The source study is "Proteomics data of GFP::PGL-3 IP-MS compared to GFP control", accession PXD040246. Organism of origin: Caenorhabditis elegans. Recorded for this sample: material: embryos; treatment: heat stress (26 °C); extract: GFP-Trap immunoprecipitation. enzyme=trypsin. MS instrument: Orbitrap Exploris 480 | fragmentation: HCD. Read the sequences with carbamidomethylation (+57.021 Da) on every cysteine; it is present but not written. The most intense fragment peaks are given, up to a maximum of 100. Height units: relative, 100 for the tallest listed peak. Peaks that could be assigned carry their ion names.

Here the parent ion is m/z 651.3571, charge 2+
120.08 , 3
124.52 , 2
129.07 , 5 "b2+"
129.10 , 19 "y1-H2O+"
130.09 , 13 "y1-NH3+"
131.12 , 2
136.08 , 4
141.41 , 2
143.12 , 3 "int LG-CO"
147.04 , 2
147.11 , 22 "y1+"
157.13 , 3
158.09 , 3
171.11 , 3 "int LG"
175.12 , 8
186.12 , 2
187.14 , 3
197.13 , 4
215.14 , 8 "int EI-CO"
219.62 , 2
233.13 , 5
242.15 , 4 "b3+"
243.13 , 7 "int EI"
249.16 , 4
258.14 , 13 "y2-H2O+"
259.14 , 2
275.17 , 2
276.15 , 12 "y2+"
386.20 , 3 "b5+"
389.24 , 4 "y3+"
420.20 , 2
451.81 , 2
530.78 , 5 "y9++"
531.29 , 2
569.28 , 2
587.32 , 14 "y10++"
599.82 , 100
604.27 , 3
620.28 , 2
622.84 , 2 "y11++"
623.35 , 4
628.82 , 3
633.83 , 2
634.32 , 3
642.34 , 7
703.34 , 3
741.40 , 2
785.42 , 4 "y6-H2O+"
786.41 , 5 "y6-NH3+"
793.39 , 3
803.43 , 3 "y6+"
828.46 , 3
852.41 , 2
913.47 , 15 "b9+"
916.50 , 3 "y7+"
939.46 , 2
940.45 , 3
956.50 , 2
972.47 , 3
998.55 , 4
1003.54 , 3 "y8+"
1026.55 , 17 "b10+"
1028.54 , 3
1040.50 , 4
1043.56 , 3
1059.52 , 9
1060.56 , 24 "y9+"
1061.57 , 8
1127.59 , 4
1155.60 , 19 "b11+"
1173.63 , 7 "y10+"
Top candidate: GALGSIREEIEK (high)
Modified residues: none
Explained intensity: 50%
Backbone bonds with an ion: 9 of 11
Measured neutral mass: 1300.700 Da
Order taken from the database: R7-E9